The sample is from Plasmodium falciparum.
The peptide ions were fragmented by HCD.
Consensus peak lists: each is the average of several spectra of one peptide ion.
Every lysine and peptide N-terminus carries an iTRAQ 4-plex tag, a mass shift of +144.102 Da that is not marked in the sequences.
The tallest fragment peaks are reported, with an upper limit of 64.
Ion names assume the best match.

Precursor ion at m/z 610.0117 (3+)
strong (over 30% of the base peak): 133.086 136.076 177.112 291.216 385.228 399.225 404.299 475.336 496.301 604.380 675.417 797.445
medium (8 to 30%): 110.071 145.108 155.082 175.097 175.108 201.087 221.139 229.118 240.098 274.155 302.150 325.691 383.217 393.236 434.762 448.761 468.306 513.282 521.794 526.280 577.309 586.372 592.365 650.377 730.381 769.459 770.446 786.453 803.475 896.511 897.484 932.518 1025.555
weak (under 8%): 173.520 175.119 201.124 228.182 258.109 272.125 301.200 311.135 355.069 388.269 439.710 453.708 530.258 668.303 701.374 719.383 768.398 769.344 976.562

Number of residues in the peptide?
The peptide is 14 residues long.

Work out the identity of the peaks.
y1 = 291.216, b3 = 496.301, y2 = 404.299, y3 = 475.336, y4 = 604.380, y5 = 675.417, b6^2+ = 399.225, b6 = 797.445, b5^2+ = 325.691, b2 = 383.217, imm H = 110.071, b8^2+ = 513.282, a3 = 468.306, b5 = 650.377, y6 = 803.475, b9^2+ = 577.309, y6-17 = 786.453, b7^2+ = 448.761, y7 = 932.518, EQ-18 internal = 240.098, b7 = 896.511, y4-18 = 586.372, whole tag = 145.108, b8 = 1025.555, AE internal = 201.087, a6 = 769.459, y6-18^2+ = 393.236, PGF internal = 302.150, PG internal = 155.082, VE internal = 229.118, EQ internal = 258.109, VE-28 internal = 201.124, PGFVE internal = 530.258, AEA internal = 272.125

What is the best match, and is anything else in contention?
* THLPGFVEQAEALK, 99%

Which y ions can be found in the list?
y1, y2, y3, y4, y5, y6 and y7.

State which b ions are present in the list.
b2, b3, b5, b6, b7, b8 and b9.

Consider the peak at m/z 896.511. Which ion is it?
For m/z 896.511, the assignment is b7: the first 7 residues (THLPGFV), charge 1+.